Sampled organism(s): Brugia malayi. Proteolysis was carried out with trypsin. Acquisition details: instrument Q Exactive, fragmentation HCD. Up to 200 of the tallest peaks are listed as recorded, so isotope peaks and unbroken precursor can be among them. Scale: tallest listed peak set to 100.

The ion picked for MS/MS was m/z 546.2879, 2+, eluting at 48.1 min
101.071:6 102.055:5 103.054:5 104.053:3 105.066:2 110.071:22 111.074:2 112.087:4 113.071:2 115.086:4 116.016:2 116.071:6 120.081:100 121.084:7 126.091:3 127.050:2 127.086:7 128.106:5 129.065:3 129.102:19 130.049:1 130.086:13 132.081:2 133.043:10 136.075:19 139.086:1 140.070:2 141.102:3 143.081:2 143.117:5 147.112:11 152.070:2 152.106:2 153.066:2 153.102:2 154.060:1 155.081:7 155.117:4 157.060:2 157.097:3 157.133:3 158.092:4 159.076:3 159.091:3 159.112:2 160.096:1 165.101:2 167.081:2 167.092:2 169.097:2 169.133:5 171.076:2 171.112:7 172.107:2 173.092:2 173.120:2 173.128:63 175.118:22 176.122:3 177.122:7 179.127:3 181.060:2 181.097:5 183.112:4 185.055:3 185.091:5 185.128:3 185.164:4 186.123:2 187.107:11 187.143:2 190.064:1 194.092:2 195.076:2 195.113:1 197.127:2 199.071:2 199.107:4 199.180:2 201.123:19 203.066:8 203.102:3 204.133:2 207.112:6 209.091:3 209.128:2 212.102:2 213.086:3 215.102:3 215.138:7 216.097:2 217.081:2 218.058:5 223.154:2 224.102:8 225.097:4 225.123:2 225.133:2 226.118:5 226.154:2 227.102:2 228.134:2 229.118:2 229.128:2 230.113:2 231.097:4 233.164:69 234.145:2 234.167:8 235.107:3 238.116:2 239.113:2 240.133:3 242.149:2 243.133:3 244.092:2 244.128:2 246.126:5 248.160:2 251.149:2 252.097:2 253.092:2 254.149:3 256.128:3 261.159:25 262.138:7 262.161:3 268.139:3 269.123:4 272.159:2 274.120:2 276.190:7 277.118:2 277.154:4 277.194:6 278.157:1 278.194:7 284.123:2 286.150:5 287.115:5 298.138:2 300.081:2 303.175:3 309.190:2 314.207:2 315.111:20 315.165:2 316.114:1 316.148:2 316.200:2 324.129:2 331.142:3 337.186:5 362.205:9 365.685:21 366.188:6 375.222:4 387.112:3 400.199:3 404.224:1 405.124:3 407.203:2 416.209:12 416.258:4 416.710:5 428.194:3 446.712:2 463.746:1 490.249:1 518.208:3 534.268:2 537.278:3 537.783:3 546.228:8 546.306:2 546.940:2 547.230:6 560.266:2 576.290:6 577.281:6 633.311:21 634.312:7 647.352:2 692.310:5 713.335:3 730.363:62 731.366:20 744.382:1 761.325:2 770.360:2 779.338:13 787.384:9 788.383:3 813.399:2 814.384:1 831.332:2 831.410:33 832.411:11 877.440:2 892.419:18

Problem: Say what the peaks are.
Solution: 175.118 y1, 303.175 y2, 416.258 y3, 576.290 y4, 633.311 y5, 730.363 y6, 365.685 y6++, 831.410 y7, 416.209 y7++, 261.159 b2, 362.205 b3, 158.092 y1-NH3, 286.150 y2-NH3, 713.335 y6-NH3, 813.399 y7-H2O, 814.384 y7-NH3, 407.203 y7-H2O++, 463.746 y8-H2O++, 233.164 a2, 537.278 precursor-H2O++, 127.086 int. PG-CO, 155.081 int. PG, 171.112 int. TP-CO, 181.097 int. TP-H2O, 187.143 int. IT-CO, 190.064 int. GC(cam)-CO, 197.127 int. IT-H2O, 199.107 int. TP, 215.138 int. IT, 218.058 int. GC(cam), 238.116 int. TPG-H2O, 242.149 int. IQ, 246.126 int. C(cam)I-CO, 256.128 int. TPG, 274.120 int. C(cam)I, 315.111 int. PGC(cam), 331.142 int. GC(cam)I, 428.194 int. PGC(cam)I, 101.071 Q immonium, 112.087 R-NH3 immonium, 120.081 F immonium, 133.043 C(cam) immonium, 121.084 F immonium isotope, 176.122 y1 isotope, 234.167 a2 isotope, 262.161 b2 isotope, 316.114 int. PGC(cam) isotope, 366.188 y6++ isotope, 416.710 y7++ isotope, 537.783 precursor-H2O++ isotope, 634.312 y5 isotope, 731.366 y6 isotope, 832.411 y7 isotope

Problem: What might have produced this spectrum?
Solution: FITPGC(cam)IQR, 0.99

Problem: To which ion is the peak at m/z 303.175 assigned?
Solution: The identity of the m/z 303.175 peak is y2: the last 2 residues (QR), charge 1+.

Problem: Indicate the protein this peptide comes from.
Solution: FXNA-like protease (Bm1828, A0A0H5SIY5), residues 335 to 343.

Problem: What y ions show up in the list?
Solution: y1, y2, y3, y4, y5, y6 and y7.